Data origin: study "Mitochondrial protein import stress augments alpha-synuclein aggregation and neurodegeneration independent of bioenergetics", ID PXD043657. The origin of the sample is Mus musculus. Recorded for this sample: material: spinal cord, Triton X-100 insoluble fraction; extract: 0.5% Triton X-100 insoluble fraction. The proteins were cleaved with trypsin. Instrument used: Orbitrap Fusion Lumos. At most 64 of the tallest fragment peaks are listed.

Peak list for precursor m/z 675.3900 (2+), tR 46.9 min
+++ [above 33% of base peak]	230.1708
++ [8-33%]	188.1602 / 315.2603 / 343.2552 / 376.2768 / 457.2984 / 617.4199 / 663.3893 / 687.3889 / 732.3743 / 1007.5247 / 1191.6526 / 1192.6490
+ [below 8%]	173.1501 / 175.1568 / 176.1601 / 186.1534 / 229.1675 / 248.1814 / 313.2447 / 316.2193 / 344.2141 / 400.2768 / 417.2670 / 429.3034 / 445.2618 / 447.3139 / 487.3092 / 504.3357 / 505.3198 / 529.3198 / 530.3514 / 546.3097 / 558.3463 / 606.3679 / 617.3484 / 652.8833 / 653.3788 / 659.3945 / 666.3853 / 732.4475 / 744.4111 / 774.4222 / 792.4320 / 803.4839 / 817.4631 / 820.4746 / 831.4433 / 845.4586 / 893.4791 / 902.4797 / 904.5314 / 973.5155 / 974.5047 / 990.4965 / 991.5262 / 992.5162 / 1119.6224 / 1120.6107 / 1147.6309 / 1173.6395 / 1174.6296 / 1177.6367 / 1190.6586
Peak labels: y1 +K[TMT6plex] at 376.2768; y2 +E at 505.3198; y3 +T at 606.3679; y4 +G at 663.3893; y5 +E at 792.4320; y6 +T at 893.4791; y7 +N at 1007.5247; b1 +[TMT6plex]-L at 343.2552; b2 +N at 457.2984; b3 +T at 558.3463; b4 +E at 687.3889; b5 +G at 744.4111; b6 +T at 845.4586; b7 +E at 974.5047; y2-H2O at 487.3092; y5-H2O at 774.4222; y7-NH3 at 990.4965; a1 at 315.2603; a2 at 429.3034; a3 at 530.3514; a4 at 659.3945; a6 at 817.4631; prec-H2O 2+ at 666.3853; whole tag at 230.1708
Peptide candidates:
- [TMT6plex]-LNTEGTEK[TMT6plex]	99%
Mods: a TMT 6/10/11-plex tag on the N-terminus and a TMT 6/10/11-plex tag on K8
Chemical formula: C52[13C]8H102N12[15N]2O20
Precursor error: +3.7 ppm
Share of listed intensity explained: 59%
Bonds covered: 7 of 7
Measured neutral mass: 1348.765 Da